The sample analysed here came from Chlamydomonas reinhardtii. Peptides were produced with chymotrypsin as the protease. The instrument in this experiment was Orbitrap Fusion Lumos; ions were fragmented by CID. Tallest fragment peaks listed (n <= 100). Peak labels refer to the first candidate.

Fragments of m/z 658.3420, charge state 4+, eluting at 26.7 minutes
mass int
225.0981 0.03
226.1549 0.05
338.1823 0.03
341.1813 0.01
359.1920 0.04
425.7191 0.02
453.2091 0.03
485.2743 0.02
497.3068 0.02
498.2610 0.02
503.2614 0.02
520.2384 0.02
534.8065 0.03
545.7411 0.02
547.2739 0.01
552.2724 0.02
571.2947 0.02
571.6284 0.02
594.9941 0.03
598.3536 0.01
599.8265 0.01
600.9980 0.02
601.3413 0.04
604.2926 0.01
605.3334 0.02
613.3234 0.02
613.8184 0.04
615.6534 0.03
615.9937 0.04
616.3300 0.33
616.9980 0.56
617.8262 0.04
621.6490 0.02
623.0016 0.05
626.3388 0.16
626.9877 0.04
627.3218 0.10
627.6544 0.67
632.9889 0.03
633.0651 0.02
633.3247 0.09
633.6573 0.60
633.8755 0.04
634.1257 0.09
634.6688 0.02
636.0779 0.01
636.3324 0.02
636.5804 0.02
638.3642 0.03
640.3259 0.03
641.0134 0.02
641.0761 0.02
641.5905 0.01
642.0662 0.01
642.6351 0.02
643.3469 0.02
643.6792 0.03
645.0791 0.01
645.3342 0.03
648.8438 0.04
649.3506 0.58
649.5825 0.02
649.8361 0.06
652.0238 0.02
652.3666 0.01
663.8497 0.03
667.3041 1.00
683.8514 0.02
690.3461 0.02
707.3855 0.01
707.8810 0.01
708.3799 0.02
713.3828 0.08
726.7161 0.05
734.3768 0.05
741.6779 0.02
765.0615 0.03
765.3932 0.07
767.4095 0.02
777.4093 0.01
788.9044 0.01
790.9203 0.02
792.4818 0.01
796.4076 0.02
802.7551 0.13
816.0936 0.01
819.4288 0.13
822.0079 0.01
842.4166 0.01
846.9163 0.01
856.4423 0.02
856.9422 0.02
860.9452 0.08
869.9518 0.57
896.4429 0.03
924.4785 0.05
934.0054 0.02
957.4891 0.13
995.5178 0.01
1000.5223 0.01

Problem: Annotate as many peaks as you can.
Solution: {"y5": 638.3642, "y6 +E": 767.4095, "y7 +E": 896.4429, "y8 +V": 995.5178, "y8^2": 498.2610, "y10^2 +QK": 626.3388, "y11^2 +D": 683.8514, "y12^2 +T": 734.3768, "y13^2 +L": 790.9203, "y14^2 +G": 819.4288, "y15^2 +T": 869.9518, "y16^2 +K": 934.0054, "y16^3": 623.0016, "y19^3 +VDP": 726.7161, "y20^3 +D": 765.0615, "y21^3 +L": 802.7551, "y22^4 +H": 636.5804, "b2 +SH": 225.0981, "b3 +L": 338.1823, "b4 +D": 453.2091, "b5 +V": 552.2724, "b6 +D": 667.3041, "b13^2": 690.3461, "y10-NH3^2": 617.8262, "y15-H2O^2": 860.9452, "internal DPK": 341.1813, "internal QKVE": 485.2743, "internal PKTGL": 497.3068, "internal PKTGLT": 598.3536, "y20^3 M+1": 765.3932}

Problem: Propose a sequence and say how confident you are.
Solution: SHLDVDPKTGLTDQKVEEKRATY, secure